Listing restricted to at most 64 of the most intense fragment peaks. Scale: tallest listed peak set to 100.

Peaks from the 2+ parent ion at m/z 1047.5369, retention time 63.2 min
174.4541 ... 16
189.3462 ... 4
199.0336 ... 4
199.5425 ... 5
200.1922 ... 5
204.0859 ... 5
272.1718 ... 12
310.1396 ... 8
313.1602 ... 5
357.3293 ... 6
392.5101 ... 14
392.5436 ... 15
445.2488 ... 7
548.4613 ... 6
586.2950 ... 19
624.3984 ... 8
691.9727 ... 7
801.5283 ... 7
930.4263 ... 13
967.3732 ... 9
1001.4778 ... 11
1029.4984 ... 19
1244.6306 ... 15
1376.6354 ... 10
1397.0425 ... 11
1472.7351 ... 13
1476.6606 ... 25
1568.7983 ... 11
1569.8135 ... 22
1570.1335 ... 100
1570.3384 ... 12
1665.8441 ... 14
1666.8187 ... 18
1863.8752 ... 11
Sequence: ISVEPPDLTIVATGDGQEPR (confidence 90%)
Modified residues: none; Chemical formula: C90H148N24O33; Error: -2.3 ppm; Intensity explained: 19%; Backbone bonds with an ion: 6 of 19; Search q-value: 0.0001; Source protein: Putative scythe/bat3 (A0A3Q0KKY7); Residues: 459-478; Measured neutral mass: 2093.059 Da
Assigned peaks: y2 (272.17); y5 (586.30); y9 (930.43); y10 (1029.50); y15 (1568.80); y16 (1665.84)

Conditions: Taxon: Schistosoma mansoni. Enzymatic digestion was performed using trypsin. The measurements were made on Q Exactive HF.